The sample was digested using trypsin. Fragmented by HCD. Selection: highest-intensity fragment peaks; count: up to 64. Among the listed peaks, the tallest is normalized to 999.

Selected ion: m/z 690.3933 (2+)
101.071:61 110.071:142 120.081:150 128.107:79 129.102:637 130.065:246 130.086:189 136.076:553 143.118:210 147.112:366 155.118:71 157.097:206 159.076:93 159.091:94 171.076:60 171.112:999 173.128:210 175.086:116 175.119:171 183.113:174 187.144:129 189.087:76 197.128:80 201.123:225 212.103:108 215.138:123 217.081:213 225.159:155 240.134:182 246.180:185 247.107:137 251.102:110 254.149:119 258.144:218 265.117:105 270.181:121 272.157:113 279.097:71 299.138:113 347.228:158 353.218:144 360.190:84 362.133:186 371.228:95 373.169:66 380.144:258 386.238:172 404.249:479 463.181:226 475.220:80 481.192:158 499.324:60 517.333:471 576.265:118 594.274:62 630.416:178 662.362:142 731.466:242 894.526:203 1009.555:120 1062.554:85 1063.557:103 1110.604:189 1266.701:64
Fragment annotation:
147.112 → y1+ +K
246.180 → y2+ +V
347.228 → y3+ +T
404.249 → y4+ +G
517.333 → y5+ +L
630.416 → y6+ +I
731.466 → y7+ +T
894.526 → y8+ +Y
1009.555 → y9+ +D
1110.604 → y10+ +T
1266.701 → y12+ +GV
171.112 → b2+ +IG
270.181 → b3+ +V
371.228 → b4+ +T
129.102 → y1-H2O+
130.086 → y1-NH3+
386.238 → y4-H2O+
499.324 → y5-H2O+
353.218 → b4-H2O+
143.118 → a2+
157.097 → internal GV
159.076 → internal GT
173.128 → internal VT-CO
183.113 → internal VT-H2O
187.144 → internal TI-CO
189.087 → internal TD-CO
197.128 → internal TI-H2O
201.123 → internal VT
215.138 → internal TI
217.081 → internal TD
240.134 → internal GVT-H2O
247.107 → internal YT-H2O
251.102 → internal DY-CO
258.144 → internal GVT
265.117 → internal YT
279.097 → internal DY
362.133 → internal TDY-H2O
373.169 → internal GVTD
380.144 → internal TDY
481.192 → internal TDYT
136.076 → imm. Y
Peptide call: IGVTDYTILGTVK
Estimated confidence: 99%
Runners-up: none
Elemental formula: C63H106N14O20
Precursor error: +0.9 ppm
Share of listed intensity explained: 77%
Backbone bonds with an ion: 12 of 12
Observed mass: 1378.772 Da